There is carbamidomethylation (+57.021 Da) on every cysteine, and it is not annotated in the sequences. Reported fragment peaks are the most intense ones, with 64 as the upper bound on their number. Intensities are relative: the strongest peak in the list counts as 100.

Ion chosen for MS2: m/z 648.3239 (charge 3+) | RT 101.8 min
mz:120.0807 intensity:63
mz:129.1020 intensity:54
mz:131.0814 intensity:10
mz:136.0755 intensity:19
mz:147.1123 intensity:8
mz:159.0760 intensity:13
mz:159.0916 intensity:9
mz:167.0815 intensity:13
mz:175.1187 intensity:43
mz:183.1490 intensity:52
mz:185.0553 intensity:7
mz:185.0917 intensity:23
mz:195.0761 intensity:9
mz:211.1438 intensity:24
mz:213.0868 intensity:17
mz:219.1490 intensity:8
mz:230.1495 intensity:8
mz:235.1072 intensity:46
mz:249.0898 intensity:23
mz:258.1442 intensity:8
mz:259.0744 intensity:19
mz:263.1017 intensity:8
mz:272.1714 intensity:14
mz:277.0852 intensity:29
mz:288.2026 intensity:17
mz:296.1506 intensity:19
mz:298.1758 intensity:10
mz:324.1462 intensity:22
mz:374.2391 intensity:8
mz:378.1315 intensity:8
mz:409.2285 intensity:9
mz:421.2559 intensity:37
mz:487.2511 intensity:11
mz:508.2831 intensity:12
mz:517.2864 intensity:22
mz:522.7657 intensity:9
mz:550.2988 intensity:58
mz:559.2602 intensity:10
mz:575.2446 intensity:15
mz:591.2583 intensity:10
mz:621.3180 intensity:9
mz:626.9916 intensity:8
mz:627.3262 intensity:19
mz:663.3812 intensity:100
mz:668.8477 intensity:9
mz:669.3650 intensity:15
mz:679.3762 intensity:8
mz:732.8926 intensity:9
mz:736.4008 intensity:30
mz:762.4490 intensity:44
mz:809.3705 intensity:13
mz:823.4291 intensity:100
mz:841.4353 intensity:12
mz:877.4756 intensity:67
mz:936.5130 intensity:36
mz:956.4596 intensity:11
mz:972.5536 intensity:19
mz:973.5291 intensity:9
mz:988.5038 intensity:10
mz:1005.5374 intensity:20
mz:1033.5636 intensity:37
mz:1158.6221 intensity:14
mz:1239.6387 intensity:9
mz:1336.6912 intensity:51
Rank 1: METNKPSFQDVLEFVR via the M+3 peak
Reliability: 75%
Other candidates: METN(deam)KPSFQDVLEFVR via the M+2 peak, 25%
The extra dalton could be deamidation or an isotope peak.
Measured neutral mass: 1941.950 Da (M+3 peak)
Peak annotations under the best match: y1 = 175.1187, y3 = 421.2559, y4 = 550.2988, y5 = 663.3812, y6 = 762.4490, y7 = 877.4756, y8 = 1005.5374, y10 = 1239.6387, y11 = 1336.6912, y11++ = 668.8477, y12++ = 732.8926, y8-NH3 = 988.5038, PSFQD internal = 575.2446, immonium F = 120.0807

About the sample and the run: Enzyme: trypsin. These are HCD spectra acquired on Q Exactive.